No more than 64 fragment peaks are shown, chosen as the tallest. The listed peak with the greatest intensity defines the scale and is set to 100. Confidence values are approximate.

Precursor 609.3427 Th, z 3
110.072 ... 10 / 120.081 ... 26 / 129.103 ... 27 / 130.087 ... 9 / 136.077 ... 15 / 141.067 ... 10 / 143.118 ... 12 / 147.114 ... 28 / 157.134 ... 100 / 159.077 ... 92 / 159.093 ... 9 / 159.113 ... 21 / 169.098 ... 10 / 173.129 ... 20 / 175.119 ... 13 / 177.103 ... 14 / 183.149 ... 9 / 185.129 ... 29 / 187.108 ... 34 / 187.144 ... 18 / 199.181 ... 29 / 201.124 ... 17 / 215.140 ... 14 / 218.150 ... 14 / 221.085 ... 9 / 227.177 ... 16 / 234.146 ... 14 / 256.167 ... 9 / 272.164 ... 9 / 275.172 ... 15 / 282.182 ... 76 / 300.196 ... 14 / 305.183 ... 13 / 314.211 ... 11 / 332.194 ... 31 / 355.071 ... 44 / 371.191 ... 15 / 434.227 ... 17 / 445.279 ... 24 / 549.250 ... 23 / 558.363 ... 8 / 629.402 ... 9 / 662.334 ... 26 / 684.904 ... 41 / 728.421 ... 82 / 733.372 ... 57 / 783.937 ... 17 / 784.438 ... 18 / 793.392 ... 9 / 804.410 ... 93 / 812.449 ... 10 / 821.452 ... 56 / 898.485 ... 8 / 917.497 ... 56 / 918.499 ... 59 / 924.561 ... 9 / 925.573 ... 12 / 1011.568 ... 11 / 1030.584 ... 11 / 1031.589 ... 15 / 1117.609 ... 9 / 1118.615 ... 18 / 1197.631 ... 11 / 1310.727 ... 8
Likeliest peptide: ALE(cam)SPERPFLAILGGAK
Confidence: highly likely
Modifications: carbamidomethylation on E3 | Molecular formula: C83H136N22O24 | Theoretical neutral mass: 1825.0098 Da | Precursor mass error: -1.9 ppm | Intensity explained: 35% | Backbone bonds with an ion: 10 of 16 | Source protein: Phosphoglycerate kinase 1 (PGK1, P00558) | Protein positions: 200-216
Ions assigned: imm F at 120.081 | y1-H2O at 129.103 | y1-NH3 at 130.087 | y1 at 147.114 | a2 at 157.134 | b2 at 185.129 | y2-NH3 at 201.124 | y2 at 218.150 | y3 at 275.172 | y4 at 332.194 | b3 at 371.191 | y5 at 445.279 | y6 at 558.363 | y7 at 629.402 | y13^2 at 684.904 | y14^2 at 728.421 | y15-H2O^2 at 812.449 | y15^2 at 821.452 | b10 at 1197.631

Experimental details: Taxonomy: Homo sapiens. Proteolytic enzyme: trypsin. For these measurements the instrument was Q Exactive HF and fragmentation was done by HCD.